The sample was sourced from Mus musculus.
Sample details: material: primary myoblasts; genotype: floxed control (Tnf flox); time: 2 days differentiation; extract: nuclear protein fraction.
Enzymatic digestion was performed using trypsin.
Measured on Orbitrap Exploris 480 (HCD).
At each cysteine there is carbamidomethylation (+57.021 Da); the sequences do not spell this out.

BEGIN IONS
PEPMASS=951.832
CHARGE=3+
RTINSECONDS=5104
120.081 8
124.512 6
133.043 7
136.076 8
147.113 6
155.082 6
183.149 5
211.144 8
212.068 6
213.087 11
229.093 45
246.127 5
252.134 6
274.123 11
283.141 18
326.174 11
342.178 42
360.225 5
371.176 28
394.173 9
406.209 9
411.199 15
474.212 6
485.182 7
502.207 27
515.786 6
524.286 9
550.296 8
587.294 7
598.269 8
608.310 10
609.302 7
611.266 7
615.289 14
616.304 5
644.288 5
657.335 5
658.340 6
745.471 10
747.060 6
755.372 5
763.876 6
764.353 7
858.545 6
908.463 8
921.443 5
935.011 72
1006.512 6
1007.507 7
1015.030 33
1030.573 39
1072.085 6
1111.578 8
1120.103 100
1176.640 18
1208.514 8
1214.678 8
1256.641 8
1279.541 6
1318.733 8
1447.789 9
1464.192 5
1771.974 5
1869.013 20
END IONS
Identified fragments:
133.043 → immonium C(cam)
147.113 → y(1)
183.149 → int LP-CO
211.144 → int LP
212.068 → b(2)-NH3
229.093 → b(2)
246.127 → int LC-CO
274.123 → int LC
342.178 → b(3)
360.225 → y(3)
371.176 → int CLP
474.212 → a(4)
485.182 → b(4)-NH3
502.207 → b(4)
587.294 → a(5)
598.269 → b(5)-NH3
615.289 → b(5)
745.471 → y(7)
858.545 → y(8)
935.011 → y(17)++
1006.512 → y(18)-NH3++
1015.030 → y(18)++
1111.578 → y(20)-NH3++
1120.103 → y(20)++
1176.640 → y(21)++
1214.678 → y(11)-NH3
1256.641 → y(22)++
1318.733 → y(12)
1447.789 → y(13)
1771.974 → y(16)
1869.013 → y(17)
Possible identities:
* NNLCLPICPPNIESMEILGTKVNVK (confidence 0.99)
Mods: only the fixed ones | Chemical formula: C123H209N33O38S3 | From protein: Lymphocyte antigen 6A-2/6E-1 (Ly6a, P05533) | Residues: 71-95 | Species: Mus musculus